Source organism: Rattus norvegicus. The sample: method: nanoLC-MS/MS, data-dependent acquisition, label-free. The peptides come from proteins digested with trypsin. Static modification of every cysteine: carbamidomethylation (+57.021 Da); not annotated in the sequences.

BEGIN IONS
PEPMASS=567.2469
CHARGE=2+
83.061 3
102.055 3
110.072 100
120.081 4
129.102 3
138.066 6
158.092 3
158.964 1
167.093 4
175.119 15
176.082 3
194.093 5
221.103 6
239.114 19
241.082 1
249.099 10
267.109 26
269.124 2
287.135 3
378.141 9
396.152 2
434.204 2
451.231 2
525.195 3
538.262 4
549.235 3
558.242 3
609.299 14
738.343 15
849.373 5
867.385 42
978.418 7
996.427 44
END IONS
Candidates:
1. HEEEASFER - near certain, 99%
Molecular formula: C47H68N14O19; Calculated monoisotopic mass: 1132.4785 Da; Neutral mass: 1132.479 Da
Matched peaks: {"110.072": "imm H", "996.427": "y8+", "867.385": "y7+", "267.109": "b2+", "239.114": "a2+", "738.343": "y6+", "175.119": "y1+", "609.299": "y5+", "249.099": "b2-H2O+", "378.141": "b3-H2O+", "978.418": "y8-H2O+", "849.373": "y7-H2O+", "538.262": "y4+", "120.081": "imm F", "287.135": "y2-NH3+", "558.242": "precursor-H2O++", "158.092": "y1-NH3+", "102.055": "imm E", "525.195": "b4+", "451.231": "y3+", "396.152": "b3+"}